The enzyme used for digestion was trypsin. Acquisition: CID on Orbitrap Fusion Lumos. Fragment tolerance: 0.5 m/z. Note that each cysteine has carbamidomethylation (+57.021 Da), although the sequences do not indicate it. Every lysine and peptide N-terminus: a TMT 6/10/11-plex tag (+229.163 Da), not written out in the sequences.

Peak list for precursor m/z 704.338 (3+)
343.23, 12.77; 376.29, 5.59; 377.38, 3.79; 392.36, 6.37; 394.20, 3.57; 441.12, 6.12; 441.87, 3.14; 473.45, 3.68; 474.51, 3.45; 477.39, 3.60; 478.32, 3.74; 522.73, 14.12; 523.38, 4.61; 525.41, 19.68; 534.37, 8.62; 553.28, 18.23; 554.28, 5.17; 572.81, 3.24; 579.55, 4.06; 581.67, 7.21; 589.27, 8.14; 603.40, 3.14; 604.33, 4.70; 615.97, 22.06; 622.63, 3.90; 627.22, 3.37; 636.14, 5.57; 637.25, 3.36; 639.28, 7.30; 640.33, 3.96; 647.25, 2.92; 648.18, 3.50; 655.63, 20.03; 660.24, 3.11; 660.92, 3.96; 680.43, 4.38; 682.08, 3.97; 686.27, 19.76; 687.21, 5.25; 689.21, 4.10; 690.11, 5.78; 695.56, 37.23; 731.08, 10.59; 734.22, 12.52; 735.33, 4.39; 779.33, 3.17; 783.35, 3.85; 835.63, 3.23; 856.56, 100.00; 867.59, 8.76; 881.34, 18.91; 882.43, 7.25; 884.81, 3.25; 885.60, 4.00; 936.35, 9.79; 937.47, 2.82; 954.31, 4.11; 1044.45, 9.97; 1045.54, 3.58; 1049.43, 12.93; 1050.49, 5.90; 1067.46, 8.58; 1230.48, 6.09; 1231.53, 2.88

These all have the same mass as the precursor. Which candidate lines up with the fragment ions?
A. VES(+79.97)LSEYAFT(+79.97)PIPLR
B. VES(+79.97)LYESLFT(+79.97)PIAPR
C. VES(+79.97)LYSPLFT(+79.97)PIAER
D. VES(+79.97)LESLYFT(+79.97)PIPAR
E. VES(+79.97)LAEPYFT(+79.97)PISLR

Pick D, VES(+79.97)LESLYFT(+79.97)PIPAR.

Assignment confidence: fairly high, 95%
Fragment annotation: 343.23 is y3+, 392.36 is y7-H3PO4++, 441.12 is y7++, 522.73 is y8++, 525.41 is b7-H2O++, 534.37 is b7++, 553.28 is y5+, 554.28 is y5+ M+1, 615.97 is b8++, 731.08 is b10-H3PO4++, 734.22 is y6+, 735.33 is y6+ M+1, 779.33 is b11-H3PO4++, 783.35 is y7-H3PO4+, 856.56 is b6-H3PO4+, 881.34 is y7+, 882.43 is y7+ M+1, 936.35 is b6-H2O+, 937.47 is b6-H2O+ M+1, 954.31 is b6+, 1044.45 is y8+, 1045.54 is y8+ M+1, 1049.43 is b7-H2O+, 1050.49 is b7-H2O+ M+1, 1067.46 is b7+, 1230.48 is b8+, 1231.53 is b8+ M+1